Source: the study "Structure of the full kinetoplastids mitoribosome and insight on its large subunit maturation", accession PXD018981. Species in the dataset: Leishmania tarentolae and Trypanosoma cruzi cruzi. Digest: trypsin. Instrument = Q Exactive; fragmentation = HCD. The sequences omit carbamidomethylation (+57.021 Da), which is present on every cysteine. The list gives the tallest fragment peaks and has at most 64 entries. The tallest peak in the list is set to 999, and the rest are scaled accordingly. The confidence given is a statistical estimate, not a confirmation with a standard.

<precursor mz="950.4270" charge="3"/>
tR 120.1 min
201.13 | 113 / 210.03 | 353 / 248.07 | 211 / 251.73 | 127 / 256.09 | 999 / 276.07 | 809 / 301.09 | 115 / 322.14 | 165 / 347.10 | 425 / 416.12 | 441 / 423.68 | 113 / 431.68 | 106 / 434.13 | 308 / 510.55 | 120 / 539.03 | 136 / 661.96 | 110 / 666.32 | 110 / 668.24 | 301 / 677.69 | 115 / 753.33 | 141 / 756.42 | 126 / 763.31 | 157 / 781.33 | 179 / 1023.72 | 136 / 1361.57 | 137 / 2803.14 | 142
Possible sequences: {"DCASYALQHADELGFWHVSGNCRR": "possible, 60%"}
Precursor neutral mass: 2848.259 Da
Ions assigned:
b2: 276.07
b4-18: 416.12
b3: 347.10
b4: 434.13
b6: 668.24
a2: 248.07
b7: 781.33
internal ASY: 322.14
b7-18: 763.31
a7: 753.33